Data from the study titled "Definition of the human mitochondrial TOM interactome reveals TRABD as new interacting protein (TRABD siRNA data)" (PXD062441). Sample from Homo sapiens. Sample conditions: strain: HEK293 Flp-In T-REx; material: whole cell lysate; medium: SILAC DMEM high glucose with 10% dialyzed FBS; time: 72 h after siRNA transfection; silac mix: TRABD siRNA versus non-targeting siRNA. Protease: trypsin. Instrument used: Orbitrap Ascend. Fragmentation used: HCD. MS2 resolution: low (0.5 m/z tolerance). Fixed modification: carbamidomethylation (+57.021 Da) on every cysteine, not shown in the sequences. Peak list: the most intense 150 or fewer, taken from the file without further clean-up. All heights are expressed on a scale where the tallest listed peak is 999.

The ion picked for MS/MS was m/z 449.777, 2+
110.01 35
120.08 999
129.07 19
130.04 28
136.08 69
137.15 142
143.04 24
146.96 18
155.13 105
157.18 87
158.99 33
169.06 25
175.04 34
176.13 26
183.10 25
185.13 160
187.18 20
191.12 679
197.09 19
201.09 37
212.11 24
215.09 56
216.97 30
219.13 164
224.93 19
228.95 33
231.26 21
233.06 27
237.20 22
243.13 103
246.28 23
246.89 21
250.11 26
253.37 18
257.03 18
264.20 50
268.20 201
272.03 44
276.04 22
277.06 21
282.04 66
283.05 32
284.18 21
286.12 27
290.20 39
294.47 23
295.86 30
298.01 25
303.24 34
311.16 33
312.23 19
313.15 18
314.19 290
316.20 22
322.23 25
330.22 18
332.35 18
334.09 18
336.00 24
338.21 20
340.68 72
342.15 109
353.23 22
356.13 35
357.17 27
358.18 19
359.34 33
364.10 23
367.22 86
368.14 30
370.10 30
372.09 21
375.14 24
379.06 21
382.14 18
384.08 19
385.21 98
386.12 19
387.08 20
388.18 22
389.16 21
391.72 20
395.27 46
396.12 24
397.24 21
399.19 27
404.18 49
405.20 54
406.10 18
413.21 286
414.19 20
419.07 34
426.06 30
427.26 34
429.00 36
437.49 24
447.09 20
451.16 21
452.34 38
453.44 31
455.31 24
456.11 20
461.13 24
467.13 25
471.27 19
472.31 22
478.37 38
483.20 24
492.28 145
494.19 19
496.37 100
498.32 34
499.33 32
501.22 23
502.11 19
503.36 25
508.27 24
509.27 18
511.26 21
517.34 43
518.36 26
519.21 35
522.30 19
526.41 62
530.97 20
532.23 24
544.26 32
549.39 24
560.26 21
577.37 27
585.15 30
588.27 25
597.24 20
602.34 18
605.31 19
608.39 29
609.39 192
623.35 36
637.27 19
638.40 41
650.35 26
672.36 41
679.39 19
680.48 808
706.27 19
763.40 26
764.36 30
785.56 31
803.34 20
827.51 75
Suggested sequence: AFALEVIK(+8.01), 99%
Mods: a heavy SILAC label on K8
Calculated mass: 897.5415 Da
Explained intensity: 45%
Backbone bonds with an ion: 7 of 7
Protein match: Inorganic pyrophosphatase 2, mitochondrial (PPA2, Q9H2U2)
Organism: Homo sapiens
Residues whose order the peaks leave open: none
Peak labels: 155.13 [y1+], 268.20 [y2+], 367.22 [y3+], 496.37 [y4+], 609.39 [y5+], 680.48 [y6+], 827.51 [y7+], 219.13 [b2+], 290.20 [b3+], 532.23 [b5+], 137.15 [y1-H2O+], 201.09 [b2-H2O+], 385.21 [b4-H2O+], 191.12 [a2+], 120.08 [immonium F], 368.14 [y3+ isotope], 386.12 [b4-H2O+ isotope]